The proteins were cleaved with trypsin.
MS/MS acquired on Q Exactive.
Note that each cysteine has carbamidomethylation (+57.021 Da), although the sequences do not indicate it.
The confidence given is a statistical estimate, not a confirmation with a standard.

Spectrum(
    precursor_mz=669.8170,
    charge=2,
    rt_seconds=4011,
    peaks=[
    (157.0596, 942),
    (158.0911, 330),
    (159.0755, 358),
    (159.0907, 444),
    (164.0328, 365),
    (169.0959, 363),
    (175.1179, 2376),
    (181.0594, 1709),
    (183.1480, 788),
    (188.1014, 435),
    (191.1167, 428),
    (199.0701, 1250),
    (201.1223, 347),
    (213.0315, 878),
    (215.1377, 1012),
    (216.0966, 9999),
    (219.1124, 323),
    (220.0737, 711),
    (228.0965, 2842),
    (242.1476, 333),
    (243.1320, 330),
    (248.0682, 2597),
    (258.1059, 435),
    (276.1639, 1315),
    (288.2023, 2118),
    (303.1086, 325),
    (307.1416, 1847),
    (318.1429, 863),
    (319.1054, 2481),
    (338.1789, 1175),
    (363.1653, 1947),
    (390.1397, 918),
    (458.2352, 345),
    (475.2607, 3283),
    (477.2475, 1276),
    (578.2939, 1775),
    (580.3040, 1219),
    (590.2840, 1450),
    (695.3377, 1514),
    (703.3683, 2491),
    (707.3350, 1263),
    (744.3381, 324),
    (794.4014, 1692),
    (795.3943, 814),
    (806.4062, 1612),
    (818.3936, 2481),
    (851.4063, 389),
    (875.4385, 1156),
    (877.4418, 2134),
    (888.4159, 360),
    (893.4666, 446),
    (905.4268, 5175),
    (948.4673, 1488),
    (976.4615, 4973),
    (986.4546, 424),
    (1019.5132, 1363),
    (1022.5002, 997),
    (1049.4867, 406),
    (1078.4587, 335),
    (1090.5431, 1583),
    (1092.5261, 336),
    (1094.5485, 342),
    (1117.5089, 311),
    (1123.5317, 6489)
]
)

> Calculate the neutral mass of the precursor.
1337.619 Da, calculated as (m/z − 1.00728) × 2.

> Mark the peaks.
b2: 216.0966
y10: 1123.5317
y8: 905.4268
y9: 976.4615
y4: 475.2607
y6: 703.3683
y7: 818.3936
y1: 175.1179
b3: 363.1653
y5: 590.2840
y2: 276.1639
b2-17: 199.0701
a2: 188.1014
FA-28 internal: 191.1167
AS internal: 159.0755
y4-17: 458.2352
y1-17: 158.0911
FA internal: 219.1124

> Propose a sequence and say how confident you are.
SQFASDLDQATR, 99%

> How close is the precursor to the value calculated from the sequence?
The computed m/z is 669.8179; the error is therefore -1.3 ppm.